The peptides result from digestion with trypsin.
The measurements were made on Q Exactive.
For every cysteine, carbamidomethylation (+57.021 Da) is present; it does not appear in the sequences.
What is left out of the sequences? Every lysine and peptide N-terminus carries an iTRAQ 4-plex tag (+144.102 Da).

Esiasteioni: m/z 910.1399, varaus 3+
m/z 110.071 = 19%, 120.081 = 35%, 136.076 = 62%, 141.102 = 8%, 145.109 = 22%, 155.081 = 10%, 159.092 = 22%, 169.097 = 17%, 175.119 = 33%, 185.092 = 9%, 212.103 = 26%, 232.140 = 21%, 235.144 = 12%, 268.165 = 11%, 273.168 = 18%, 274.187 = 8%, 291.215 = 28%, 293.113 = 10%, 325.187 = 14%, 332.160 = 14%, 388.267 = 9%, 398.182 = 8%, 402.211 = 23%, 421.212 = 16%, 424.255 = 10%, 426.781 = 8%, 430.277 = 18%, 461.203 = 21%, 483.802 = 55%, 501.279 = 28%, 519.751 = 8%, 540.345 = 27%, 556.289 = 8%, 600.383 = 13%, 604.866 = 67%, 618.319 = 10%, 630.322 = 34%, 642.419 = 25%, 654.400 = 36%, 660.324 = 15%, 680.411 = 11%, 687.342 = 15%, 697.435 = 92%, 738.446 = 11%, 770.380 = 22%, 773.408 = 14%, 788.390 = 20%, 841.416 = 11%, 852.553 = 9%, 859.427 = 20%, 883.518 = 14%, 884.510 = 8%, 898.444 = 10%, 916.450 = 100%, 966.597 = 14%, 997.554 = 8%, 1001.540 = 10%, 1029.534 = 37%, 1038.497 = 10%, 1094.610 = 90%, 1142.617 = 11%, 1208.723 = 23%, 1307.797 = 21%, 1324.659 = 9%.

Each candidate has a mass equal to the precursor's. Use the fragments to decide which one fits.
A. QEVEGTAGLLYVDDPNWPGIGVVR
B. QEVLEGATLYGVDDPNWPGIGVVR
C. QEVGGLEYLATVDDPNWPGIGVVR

A

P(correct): 0.99
Annotated peaks:
175.12  y1
274.19  y2
430.28  y4
600.38  y6
697.44  y7
883.52  y8
997.55  y9
1094.61  y10
1324.66  y12
273.17  b1
402.21  b2
501.28  b3
630.32  b4
687.34  b5
788.39  b6
859.43  b7
916.45  b8
1029.53  b9
1142.62  b10
680.41  y7-NH3
770.38  b6-H2O
841.42  b7-H2O
898.44  b8-H2O
1001.54  a9
155.08  PG internal
212.10  PN internal
268.17  PGI internal
325.19  PGIG internal
398.18  PNW internal
424.26  PGIGV internal
136.08  immonium Y
159.09  immonium W
145.11  tag ion